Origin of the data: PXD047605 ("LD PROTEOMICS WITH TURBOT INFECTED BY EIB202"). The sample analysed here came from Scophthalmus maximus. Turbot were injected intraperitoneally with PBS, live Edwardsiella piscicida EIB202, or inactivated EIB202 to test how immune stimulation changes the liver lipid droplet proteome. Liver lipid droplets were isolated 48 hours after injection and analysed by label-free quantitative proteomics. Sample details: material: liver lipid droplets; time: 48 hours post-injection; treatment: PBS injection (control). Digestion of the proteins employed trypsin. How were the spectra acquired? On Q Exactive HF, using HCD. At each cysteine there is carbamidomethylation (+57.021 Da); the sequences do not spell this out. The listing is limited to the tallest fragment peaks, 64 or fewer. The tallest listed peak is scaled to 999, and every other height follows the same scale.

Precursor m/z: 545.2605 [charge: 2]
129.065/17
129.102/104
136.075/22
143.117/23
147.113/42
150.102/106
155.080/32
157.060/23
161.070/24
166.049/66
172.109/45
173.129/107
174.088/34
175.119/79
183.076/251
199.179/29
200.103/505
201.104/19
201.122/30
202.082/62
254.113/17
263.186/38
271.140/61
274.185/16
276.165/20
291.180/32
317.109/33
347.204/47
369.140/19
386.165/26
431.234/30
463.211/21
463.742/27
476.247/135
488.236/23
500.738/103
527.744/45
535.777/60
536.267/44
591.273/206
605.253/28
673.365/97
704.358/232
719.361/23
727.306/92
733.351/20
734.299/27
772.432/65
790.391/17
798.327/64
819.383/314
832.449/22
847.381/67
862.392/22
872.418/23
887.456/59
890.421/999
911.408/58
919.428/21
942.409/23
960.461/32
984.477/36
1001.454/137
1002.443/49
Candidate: AQADLDEATR
Match probability: 0.99
Runners-up: none
Modifications: none
Theoretical neutral mass: 1088.5098 Da
Mass error: -3.1 ppm
Bond coverage: 8 of 9
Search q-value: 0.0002
Measured neutral mass: 1088.506 Da
Residues the ladder does not order: A1-Q2
Peak identities: a2 = 172.109, y1 = 175.119, b2-NH3 = 183.076, b2 = 200.103, b3-NH3 = 254.113, b3 = 271.140, y2 = 276.165, y3 = 347.204, b4-NH3 = 369.140, b4 = 386.165, y4 = 476.247, y9-H2O++ = 500.738, y5 = 591.273, y6 = 704.358, y7 = 819.383, y8-H2O = 872.418, y8 = 890.421, y9-NH3 = 1001.454
Likely interfering peptide: NSDVELQQR [z=2] - b2 = 202.082, b3 = 317.109, y3 = 431.234, y5 = 673.365, y6 = 772.432, y7 = 887.456